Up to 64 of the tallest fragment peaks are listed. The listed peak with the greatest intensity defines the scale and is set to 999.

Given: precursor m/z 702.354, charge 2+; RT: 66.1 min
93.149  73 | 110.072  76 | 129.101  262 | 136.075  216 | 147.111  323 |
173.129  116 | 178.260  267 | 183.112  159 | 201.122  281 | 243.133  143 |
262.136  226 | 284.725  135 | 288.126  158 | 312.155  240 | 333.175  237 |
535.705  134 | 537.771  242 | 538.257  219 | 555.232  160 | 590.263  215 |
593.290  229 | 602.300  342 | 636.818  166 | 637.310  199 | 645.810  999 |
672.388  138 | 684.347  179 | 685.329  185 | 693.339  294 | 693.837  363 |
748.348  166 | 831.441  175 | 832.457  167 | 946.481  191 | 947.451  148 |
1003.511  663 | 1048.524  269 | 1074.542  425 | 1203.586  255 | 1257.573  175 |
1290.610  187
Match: ISEAGDKLEQADK
Match probability: 99%
Mods: none
Explained intensity: 72%
Bond coverage: 9 of 12
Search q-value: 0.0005
Precursor neutral mass: 1402.693 Da
Cleavage: one end was not made by the enzyme
Order not fixed by the main ion series: K7-Q10
Ions assigned: y1-H2O 129.101, y1 147.111, a2 173.129, b2-H2O 183.112, b2 201.122, LE internal 243.133, y2 262.136, b3-H2O 312.155, y3 333.175, y10^2+ 537.771, b6-H2O 555.232, y11-H2O^2+ 593.290, y11^2+ 602.300, y12-H2O^2+ 636.818, y12-NH3^2+ 637.310, y12^2+ 645.810, parent-H2O^2+ 693.339, parent-NH3^2+ 693.837, y7 831.441, y8 946.481, y9 1003.511, y10 1074.542, y11 1203.586, b12 1257.573, y12 1290.610

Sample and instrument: Recorded for this sample: organism: Saccharomyces cerevisiae. The proteins had been digested by trypsin. Fragmentation by HCD.